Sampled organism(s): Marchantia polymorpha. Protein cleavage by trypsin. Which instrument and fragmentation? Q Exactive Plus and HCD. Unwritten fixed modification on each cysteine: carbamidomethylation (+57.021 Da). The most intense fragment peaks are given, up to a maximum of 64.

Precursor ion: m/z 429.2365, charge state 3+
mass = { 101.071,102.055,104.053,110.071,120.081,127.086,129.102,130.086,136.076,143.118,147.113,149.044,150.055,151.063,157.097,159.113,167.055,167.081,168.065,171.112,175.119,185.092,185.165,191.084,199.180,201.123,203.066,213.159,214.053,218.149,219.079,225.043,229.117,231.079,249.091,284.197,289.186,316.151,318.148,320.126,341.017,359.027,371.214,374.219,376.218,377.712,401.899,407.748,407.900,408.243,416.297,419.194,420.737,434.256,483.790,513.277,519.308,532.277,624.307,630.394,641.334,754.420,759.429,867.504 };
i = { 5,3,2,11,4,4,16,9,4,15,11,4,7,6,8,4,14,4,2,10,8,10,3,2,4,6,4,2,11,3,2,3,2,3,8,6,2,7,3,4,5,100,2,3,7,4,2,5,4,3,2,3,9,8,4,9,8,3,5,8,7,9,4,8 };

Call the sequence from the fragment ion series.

Precursor m/z = 429.2365, charge = 3+, neutral mass = 1284.688 Da.

For the y series, read from the C-terminus and start from water plus a proton (19.018):
y1 147.113: +128.095 = K
y2 218.149: +71.036 = A
y3 289.186: +71.037 = A
y4 376.218: +87.032 = S
y5 513.277: +137.059 = H
y6 641.334: +128.057 = Q
y7 754.420: +113.086 = L/I
y8 867.504: +113.084 = L/I
Delta (MH+ - last y): 418.19 = an unresolved gap

Beginning at a proton (1.007), read the b ions from the N-terminus:
b2 249.091: +248.084 = a mass that would fit M(+15.99) + T
b3 320.126: +71.035 = A
b4 419.194: +99.068 = V
b5 532.277: +113.083 = L/I

Together the steps give <248.084>AVLLQHSAAK, with each open stretch written as its mass. Each L may be isoleucine.

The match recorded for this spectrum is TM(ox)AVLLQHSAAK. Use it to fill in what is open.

Gap 248.084 -> TM(ox) (248.083)
The peptide's calculated mass is 1284.686 Da.

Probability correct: 99%
Fragment assignments:
imm. Q	101.071
imm. M	104.053
imm. H	110.071
y1-18	129.102
y1-17	130.086
y1	147.113
b2-64	185.092
y2-17	201.123
y2	218.149
b2-18	231.079
b2	249.091
internal AVL	284.197
y3	289.186
internal M(ox)AV	318.148
b3	320.126
y4	376.218
y7^2	377.712
prec-64^3	407.900
b4	419.194
y8^2	434.256
y9^2	483.790
y5	513.277
y10^2	519.308
b5	532.277
y6-17	624.307
y6	641.334
y7	754.420
y8	867.504